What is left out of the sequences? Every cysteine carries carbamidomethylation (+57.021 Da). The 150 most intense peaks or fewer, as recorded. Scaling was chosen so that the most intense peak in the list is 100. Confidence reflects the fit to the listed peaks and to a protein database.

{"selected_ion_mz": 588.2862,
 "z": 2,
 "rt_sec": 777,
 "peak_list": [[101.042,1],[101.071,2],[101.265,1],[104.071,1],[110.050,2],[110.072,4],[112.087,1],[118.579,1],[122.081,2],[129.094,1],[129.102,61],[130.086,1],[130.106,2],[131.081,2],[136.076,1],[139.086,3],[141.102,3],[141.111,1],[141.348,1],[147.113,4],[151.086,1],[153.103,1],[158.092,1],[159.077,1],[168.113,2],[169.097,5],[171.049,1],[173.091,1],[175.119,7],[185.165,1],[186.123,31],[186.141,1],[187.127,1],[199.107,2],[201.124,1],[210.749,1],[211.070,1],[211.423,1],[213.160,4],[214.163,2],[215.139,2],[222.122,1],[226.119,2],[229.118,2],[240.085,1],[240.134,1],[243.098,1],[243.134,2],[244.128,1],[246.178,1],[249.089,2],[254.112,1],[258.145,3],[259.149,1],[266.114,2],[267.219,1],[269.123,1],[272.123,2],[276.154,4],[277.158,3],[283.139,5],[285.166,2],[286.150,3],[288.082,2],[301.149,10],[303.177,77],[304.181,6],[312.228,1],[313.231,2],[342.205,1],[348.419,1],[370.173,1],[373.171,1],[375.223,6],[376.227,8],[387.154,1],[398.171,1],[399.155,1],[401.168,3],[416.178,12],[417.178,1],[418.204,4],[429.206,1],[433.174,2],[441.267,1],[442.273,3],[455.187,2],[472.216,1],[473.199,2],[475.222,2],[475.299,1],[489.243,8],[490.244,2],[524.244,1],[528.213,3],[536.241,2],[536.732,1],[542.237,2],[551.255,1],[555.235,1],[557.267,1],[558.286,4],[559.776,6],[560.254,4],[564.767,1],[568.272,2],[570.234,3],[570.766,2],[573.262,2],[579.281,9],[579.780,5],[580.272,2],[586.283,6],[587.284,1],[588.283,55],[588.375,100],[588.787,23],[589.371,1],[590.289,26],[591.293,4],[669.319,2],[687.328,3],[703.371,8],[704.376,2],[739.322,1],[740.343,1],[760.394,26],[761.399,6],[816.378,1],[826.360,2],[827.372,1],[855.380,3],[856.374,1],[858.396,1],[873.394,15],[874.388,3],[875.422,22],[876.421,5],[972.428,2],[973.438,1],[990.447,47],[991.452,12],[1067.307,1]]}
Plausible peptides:
* GKDDGLTADQR [0.99]
Molecular formula: C46H78N16O20
Theoretical neutral mass: 1174.5578 Da
Precursor mass error: +0.0 ppm
Order not fixed by the main ion series: none
Fragment ions: 101.071 Imm-Q, 112.087 Imm-R-NH3, 158.092 y1-NH3, 168.113 b2-H2O, 169.097 b2-NH3, 173.091 internal TA, 175.119 y1, 186.123 b2, 187.127 b2 M+1, 215.139 internal LT, 244.128 internal KD, 283.139 b3-H2O, 285.166 y2-H2O, 286.150 y2-NH3, 288.082 internal DDG, 301.149 b3, 303.177 y2, 304.181 y2 M+1, 401.168 internal DDGL, 416.178 b4, 417.178 b4 M+1, 418.204 y3, 429.206 y8-H2O++, 455.187 b5-H2O, 472.216 y4-NH3, 473.199 b5, 489.243 y4, 490.244 y4 M+1, 558.286 a6, 559.776 y10++, 568.272 b6-H2O, 573.262 y5-NH3, 579.281 precursor-H2O++, 579.780 precursor-H2O++ M+1, 586.283 b6, 587.284 b6 M+1, 588.283 precursor++, 588.787 precursor++ M+1, 590.289 y5, 591.293 y5 M+1, 669.319 b7-H2O, 687.328 b7, 703.371 y6, 704.376 y6 M+1, 760.394 y7, 761.399 y7 M+1, 855.380 b9-H2O, 858.396 y8-NH3, 873.394 b9, 875.422 y8, 876.421 y8 M+1, 972.428 y9-H2O, 973.438 y9-H2O M+1, 990.447 y9, 991.452 y9 M+1

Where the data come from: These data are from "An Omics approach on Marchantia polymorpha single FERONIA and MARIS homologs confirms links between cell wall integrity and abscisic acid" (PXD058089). The sample originates from Marchantia polymorpha. Protein digestion was performed with trypsin. Fragment spectra were generated by HCD and measured on Q Exactive Plus.